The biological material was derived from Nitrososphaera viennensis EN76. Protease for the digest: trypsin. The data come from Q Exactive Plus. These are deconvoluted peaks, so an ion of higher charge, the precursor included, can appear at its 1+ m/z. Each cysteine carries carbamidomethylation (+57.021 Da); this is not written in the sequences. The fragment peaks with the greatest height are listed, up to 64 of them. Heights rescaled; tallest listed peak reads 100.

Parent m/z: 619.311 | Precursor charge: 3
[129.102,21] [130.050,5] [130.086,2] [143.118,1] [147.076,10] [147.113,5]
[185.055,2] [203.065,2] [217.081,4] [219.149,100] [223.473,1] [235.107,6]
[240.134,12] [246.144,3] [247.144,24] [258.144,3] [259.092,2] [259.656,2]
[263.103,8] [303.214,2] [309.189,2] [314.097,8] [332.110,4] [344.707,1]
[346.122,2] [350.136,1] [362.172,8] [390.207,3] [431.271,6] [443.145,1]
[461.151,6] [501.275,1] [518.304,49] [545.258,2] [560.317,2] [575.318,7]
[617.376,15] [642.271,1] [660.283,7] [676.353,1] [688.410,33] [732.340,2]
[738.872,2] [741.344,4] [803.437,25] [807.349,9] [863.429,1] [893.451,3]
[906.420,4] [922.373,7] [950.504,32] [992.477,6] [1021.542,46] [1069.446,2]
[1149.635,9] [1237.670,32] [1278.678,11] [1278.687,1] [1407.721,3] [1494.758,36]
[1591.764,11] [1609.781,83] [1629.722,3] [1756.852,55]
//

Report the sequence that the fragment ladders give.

Precursor m/z 619.311 at 3+ works out to 1854.911 Da neutral mass.

For the y series, read from the C-terminus and start from water plus a proton (19.018):
y1 147.113: +128.095 = K
y2 303.214: +156.101 = R
y3 431.271: +128.057 = Q
y4 518.304: +87.033 = S
y5 617.376: +99.072 = V
y6 688.410: +71.034 = A
y7 803.437: +115.027 = D
y8 950.504: +147.067 = F
y9 1021.542: +71.038 = A
y10 1149.635: +128.093 = K
y11 1278.678: +129.043 = E
y12 1407.721: +129.043 = E
y13 1494.758: +87.037 = S
y14 1609.781: +115.023 = D
y15 1756.852: +147.071 = F
Gap from the last y ion to MH+: 99.07 = V

For the b series, read from the N-terminus and start from a proton (1.007):
b2 247.144: +246.137 = a gap, perhaps F + V
b3 362.172: +115.028 = D
b(n) 906.420: +544.248 = an unresolved gap

Matched peptide: VFDSEEKAFDAVSQRK. Calculated mass: 1854.911 Da.

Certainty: high
Peaks accounted for: 219.15 = a2 | 1609.78 = y14 | 1756.85 = y15 | 518.30 = y4 | 1021.54 = y9 | 1494.76 = y13 | 688.41 = y6 | 950.50 = y8 | 803.44 = y7 | 247.14 = b2 | 129.10 = y1-18 | 617.38 = y5 | 240.13 = internal EK-18 | 1278.68 = y11 | 1591.76 = y14-18 | 1149.64 = y10 | 263.10 = internal FD | 362.17 = b3 | 314.10 = internal DSE-18 | 575.32 = y10^2 | 235.11 = internal FD-28 | 431.27 = y3 | 461.15 = internal DSEE | 147.11 = y1 | 217.08 = internal SE | 332.11 = internal DSE | 906.42 = b8 | 1407.72 = y12 | 258.14 = internal EK | 203.07 = internal DS | 259.66 = y4^2 | 259.09 = internal EE | 303.21 = y2 | 738.87 = y13-18^2 | 346.12 = internal SEE | 130.09 = y1-17 | 309.19 = y5^2 | 185.06 = internal DS-18 | 350.14 = internal FDS | 501.28 = y4-17 | 344.71 = y6^2